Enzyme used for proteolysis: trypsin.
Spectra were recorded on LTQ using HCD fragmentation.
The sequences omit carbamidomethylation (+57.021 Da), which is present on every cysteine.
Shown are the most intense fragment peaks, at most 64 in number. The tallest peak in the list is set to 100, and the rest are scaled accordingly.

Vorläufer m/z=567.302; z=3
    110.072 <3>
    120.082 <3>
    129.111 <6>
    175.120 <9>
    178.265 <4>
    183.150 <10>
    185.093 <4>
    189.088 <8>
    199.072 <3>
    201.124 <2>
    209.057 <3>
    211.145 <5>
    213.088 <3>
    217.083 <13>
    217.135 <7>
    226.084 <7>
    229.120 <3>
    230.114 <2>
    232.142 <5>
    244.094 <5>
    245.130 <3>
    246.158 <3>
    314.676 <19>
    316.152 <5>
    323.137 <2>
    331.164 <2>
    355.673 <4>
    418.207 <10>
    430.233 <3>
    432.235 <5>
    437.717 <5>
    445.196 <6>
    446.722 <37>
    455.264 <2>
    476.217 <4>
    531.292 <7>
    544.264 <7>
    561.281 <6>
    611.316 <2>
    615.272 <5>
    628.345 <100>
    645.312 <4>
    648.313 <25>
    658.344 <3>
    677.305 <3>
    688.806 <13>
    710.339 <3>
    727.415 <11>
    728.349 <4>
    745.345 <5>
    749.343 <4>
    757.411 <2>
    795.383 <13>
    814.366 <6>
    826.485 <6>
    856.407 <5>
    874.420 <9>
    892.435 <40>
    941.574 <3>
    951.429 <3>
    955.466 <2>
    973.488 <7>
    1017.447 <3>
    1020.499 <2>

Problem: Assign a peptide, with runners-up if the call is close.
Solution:
* SEVEVTTQVVPLGEGR (very high, 99%)

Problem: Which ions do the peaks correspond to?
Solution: 628.35: y6, 314.68: y6++, 217.08: b2, 727.42: y7, 418.21: y4, 183.15: int(PL-CO), 874.42: b8, 175.12: y1, 189.09: a2, 531.29: y5, 973.49: b9, 544.26: b5, 445.20: b4, 826.49: y8, 232.14: y2, 316.15: b3, 856.41: b8-H2O, 211.15: int(PL), 645.31: b6, 728.35: b7-H2O, 229.12: int(EV), 430.23: int(VTTQ), 199.07: b2-H2O, 230.11: int(TQ), 201.12: int(VT), 611.32: y6-NH3, 331.16: int(TTQ)
Apparently also in the isolation window: ENPFSEWAR [z=2] - 244.09: b2, 246.16: y2, 432.24: y3, 561.28: y4, 648.31: y5, 795.38: y6, 892.44: y7